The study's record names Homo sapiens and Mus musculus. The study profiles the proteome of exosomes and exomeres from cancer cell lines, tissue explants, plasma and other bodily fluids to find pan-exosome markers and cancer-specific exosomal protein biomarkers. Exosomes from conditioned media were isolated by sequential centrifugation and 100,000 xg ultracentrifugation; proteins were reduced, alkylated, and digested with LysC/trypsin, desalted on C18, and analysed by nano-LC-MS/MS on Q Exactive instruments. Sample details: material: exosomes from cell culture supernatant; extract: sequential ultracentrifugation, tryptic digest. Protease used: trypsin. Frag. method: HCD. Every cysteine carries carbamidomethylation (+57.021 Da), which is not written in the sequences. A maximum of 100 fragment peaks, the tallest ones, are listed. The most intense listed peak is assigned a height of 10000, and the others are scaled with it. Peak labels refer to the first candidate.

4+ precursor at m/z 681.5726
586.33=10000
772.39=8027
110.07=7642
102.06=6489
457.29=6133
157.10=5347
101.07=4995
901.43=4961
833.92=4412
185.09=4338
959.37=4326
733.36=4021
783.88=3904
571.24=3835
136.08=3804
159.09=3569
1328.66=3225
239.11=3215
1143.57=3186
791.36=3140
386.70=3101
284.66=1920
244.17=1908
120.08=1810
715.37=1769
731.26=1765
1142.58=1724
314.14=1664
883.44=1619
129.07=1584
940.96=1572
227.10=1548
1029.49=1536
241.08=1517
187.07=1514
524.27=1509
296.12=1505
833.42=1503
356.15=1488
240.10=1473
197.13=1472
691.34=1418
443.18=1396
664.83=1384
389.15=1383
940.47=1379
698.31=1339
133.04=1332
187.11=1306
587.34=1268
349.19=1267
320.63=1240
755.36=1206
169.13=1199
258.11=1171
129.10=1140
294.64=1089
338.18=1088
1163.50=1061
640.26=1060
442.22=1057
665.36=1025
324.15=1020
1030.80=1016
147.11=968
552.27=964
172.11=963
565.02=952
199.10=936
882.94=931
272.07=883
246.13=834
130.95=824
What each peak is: 147.11 -> y1, 244.17 -> y2, 457.29 -> y4, 586.33 -> y5, 715.37 -> y6, 772.39 -> y7, 386.70 -> y7^2, 901.43 -> y8, 1029.49 -> y9, 1142.58 -> y10, 1328.66 -> y11, 664.83 -> y11^2, 733.36 -> y12^2, 783.88 -> y13^2, 833.42 -> y14^2, 940.47 -> y16^2, 185.09 -> b2, 314.14 -> b3, 443.18 -> b4, 571.24 -> b5, 731.26 -> b6, 959.37 -> b8, 698.31 -> b12^2, 791.36 -> b13^2, 129.10 -> y1-H2O, 284.66 -> y5-H2O^2, 349.19 -> y6-H2O^2, 755.36 -> y7-NH3, 442.22 -> y8-H2O^2, 296.12 -> b3-H2O, 157.10 -> a2, 187.07 -> internal EG, 227.10 -> internal PE, 239.11 -> internal TH, 240.10 -> internal EQ-H2O, 258.11 -> internal EQ, 338.18 -> internal VTH, 356.15 -> internal PEE, 389.15 -> internal CLD, 101.07 -> imm. Q, 102.06 -> imm. E, 110.07 -> imm. H, 133.04 -> imm. C(cam), 159.09 -> imm. W
Proposed sequence: SPEEQCLDVVTHWIQEGEEGRPK (confidence 95%); PSEEQCLDVVTHWIQEGEEGRPK (confidence 5%)
The peaks leave doubt about the order of one residue pair.
Mods: only the fixed ones
Theoretical neutral mass: 2722.2657 Da
Error: -1.6 ppm
Backbone bonds with an ion: 20 of 22
Species: Homo sapiens
Order not shown by the fragments: S1-P2, G20-R21